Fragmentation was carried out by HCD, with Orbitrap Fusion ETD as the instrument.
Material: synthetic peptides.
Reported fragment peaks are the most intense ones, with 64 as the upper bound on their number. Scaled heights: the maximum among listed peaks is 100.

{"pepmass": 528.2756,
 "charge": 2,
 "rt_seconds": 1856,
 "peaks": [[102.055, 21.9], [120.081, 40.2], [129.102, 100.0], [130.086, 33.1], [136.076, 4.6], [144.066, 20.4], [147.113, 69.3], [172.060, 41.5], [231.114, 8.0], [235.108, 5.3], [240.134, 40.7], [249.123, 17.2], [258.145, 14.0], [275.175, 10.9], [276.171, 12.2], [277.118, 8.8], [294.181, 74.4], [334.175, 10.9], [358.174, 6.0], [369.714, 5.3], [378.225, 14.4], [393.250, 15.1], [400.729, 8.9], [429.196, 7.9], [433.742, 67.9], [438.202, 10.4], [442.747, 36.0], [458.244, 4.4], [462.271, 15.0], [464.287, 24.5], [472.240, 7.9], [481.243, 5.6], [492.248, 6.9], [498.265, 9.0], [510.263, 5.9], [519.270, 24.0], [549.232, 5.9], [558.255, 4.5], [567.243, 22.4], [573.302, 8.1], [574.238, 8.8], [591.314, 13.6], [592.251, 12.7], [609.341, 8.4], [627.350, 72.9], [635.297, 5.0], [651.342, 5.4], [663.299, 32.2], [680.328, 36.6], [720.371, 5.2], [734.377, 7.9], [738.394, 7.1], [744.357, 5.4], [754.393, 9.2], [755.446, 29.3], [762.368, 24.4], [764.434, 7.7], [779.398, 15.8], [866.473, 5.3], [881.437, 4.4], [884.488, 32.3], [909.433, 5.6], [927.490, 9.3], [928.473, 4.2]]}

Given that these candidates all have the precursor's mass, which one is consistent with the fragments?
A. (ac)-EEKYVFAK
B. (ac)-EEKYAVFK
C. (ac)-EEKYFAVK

B fits best.

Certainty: 0.90
Marked peaks: 102.055 -> Imm-E, 120.081 -> Imm-F, 129.102 -> y1-H2O, 130.086 -> y1-NH3, 136.076 -> Imm-Y, 144.066 -> a1, 147.113 -> y1, 172.060 -> b1, 235.108 -> int(YA), 240.134 -> int(EK-H2O), 258.145 -> int(EK), 276.171 -> y2-H2O, 294.181 -> y2, 334.175 -> int(YAV), 369.714 -> y6-NH3++, 378.225 -> y6++, 393.250 -> y3, 429.196 -> b3, 433.742 -> y7-H2O++, 442.747 -> y7++, 462.271 -> int(KYAV), 464.287 -> y4, 481.243 -> int(YAVF), 492.248 -> int(EKYA), 519.270 -> precursor-H2O++, 627.350 -> y5, 663.299 -> b5, 734.377 -> a6, 744.357 -> b6-H2O, 755.446 -> y6, 762.368 -> b6, 866.473 -> y7-H2O, 881.437 -> a7, 884.488 -> y7, 909.433 -> b7